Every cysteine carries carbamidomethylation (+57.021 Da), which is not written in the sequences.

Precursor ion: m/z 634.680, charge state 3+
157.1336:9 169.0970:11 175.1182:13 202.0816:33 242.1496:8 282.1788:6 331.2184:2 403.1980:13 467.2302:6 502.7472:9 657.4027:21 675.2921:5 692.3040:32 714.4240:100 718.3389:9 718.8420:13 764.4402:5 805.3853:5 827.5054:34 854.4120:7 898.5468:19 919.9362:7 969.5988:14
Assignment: QMFDVAIQAAIGGQIIAR
Confidence in the match: highly likely
PTMs: none | Explained intensity: 61% | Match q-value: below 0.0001 | Protein match: Elongation factor 4 (lepA, Q88MY7) | Taxon: Pseudomonas putida
Identified fragments: 175.1182 is y1, 242.1496 is int. IQ, 657.4027 is y6, 692.3040 is b6, 714.4240 is y7, 805.3853 is b7, 827.5054 is y8, 898.5468 is y9

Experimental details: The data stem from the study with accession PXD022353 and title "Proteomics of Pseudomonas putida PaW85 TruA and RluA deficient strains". Sample species: Pseudomonas putida KT2440. The study asks how loss of the tRNA pseudouridine synthases TruA or RluA changes the proteome of Pseudomonas putida, in relation to an elevated mutation frequency. Wild-type, truA deletion and rluA deletion strains were grown in three independent cultures each to mid-log phase and compared by label-free whole-cell proteomics. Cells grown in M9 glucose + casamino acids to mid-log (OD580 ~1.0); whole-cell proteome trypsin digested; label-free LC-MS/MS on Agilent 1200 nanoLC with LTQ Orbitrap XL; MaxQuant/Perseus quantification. Recorded for this sample: strain: PaW85 (KT2440 isogenic); material: whole cells; genotype: rluA deletion; medium: M9 glucose + casamino acids; time: mid-log phase. Proteolytic enzyme: trypsin. Spectra were acquired on LTQ Orbitrap XL.